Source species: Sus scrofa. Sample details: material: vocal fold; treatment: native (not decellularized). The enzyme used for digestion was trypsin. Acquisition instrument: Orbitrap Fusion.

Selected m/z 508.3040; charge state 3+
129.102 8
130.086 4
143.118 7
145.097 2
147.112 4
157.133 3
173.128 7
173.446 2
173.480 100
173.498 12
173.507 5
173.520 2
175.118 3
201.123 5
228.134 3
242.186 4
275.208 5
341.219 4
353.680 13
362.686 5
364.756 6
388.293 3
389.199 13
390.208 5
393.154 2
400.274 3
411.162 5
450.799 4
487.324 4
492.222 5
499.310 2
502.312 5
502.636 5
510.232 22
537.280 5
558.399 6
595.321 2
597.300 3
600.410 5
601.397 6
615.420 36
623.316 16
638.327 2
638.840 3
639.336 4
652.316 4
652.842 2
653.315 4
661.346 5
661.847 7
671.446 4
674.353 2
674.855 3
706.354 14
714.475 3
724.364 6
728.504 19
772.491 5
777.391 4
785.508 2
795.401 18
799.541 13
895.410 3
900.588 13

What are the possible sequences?
HGN[Deamidated]TVLTALGGILKK - 0.90

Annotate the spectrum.
- y1-H2O, 129.10
- y1-NH3, 130.09
- y1, 147.11
- internal-TV-CO, 173.13
- internal-TV, 201.12
- internal-LGG, 228.13
- internal-LK, 242.19
- y2, 275.21
- internal-LGGI, 341.22
- b7-H2O(2+), 353.68
- b7(2+), 362.69
- y7(2+), 364.76
- y3, 388.29
- b8-H2O(2+), 389.20
- b4-H2O, 393.15
- y8(2+), 400.27
- b4, 411.16
- y9(2+), 450.80
- b5-H2O, 492.22
- b5, 510.23
- y5, 558.40
- a6, 595.32
- y6, 615.42
- b6, 623.32
- b7-H2O, 706.35
- b7, 724.36
- y7, 728.50
- b8-H2O, 777.39
- b8, 795.40
- y8, 799.54
- y9, 900.59

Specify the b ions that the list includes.
b4, b5, b6, b7 and b8.

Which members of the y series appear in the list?
y1, y2, y3, y5, y6, y7, y8 and y9.